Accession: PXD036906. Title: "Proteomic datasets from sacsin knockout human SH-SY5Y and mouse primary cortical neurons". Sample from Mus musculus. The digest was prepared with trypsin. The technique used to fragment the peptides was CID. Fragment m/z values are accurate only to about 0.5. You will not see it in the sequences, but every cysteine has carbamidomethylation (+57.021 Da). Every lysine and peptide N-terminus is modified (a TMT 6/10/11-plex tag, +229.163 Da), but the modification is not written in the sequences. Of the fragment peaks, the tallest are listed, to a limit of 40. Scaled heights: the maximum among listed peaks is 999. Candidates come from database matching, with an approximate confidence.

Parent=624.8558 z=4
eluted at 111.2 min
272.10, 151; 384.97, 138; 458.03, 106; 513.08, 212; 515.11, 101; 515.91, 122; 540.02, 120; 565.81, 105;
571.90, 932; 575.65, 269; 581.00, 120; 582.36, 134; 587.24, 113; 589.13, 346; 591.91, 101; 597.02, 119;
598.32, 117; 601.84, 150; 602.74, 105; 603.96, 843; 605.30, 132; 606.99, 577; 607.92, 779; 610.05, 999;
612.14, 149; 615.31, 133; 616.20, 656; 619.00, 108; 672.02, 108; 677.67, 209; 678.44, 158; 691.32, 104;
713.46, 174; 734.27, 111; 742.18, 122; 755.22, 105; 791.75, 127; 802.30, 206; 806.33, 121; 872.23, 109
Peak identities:
* 272.10 = y2
* 384.97 = y3
* 513.08 = y4
* 677.67 = y11^2
* 734.27 = y12^2
* 791.75 = y13^2
* 802.30 = b5
* 571.90 = b8^2
* 672.02 = b10^2
* 872.23 = b13^2
* 713.46 = b11-H2O^2
* 806.33 = b12-H2O^2
Potential peptides:
1. DVTEQLNLVTTWLQLQIPR 90%
Modifications: only the fixed ones; Formula: C110[13C]4H187N28[15N]O33; Explained intensity: 27%; Backbone bonds with an ion: 9 of 18; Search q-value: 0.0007; Source protein: Proteasome activator complex subunit 1 (Psme1, P97371); Location: 123-141; Protein's organism: Mus musculus; Neutral mass: 2495.394 Da; Order not fixed by the main ion series: D1-Q5, V9-T10, T11-L13, Q14-L15, P18-R19